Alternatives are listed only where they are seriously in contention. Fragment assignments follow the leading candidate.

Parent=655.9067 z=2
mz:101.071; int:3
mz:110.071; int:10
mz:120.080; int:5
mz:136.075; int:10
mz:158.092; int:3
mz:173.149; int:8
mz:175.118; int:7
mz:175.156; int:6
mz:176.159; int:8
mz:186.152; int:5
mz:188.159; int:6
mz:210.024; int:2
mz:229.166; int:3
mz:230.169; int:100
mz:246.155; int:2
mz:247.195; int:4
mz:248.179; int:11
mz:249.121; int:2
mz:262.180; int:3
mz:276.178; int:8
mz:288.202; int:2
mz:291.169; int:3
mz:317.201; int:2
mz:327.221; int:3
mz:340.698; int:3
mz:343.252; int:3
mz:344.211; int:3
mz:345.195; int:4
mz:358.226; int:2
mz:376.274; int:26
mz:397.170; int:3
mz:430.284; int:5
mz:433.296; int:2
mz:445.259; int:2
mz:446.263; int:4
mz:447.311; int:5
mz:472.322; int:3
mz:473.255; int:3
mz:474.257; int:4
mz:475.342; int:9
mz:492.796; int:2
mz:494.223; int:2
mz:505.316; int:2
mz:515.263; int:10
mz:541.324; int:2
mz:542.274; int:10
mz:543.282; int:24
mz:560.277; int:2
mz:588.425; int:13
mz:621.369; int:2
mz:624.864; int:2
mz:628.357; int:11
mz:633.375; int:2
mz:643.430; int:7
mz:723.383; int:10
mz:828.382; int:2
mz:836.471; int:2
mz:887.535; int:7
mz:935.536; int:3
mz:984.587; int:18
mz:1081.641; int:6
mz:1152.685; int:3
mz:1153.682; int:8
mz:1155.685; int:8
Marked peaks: 376.27: y1; 475.34: y2; 588.43: y3; 887.54: y6; 984.59: y7; 492.80: y7 2+; 327.22: b1; 723.38: b5; 836.47: b6; 935.54: b7; 397.17: internal-PPSD; 230.17: intact tag
ID: [+229.1629]-PPPSDIVK[+229.1629]
ID confidence: 0.99
Precursor mass error: -1.7 ppm
Explained intensity: 43%
Bonds covered: 5 of 7
Order not shown by the fragments: P3-D5

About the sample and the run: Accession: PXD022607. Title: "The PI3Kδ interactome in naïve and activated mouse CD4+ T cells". Material from Mus musculus was analysed. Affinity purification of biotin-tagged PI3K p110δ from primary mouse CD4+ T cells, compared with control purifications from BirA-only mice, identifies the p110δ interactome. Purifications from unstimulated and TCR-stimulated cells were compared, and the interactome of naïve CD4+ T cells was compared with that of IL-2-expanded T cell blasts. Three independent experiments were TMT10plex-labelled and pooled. Proteolytic enzyme: trypsin. Fragmentation by HCD; spectra measured on Q Exactive Plus.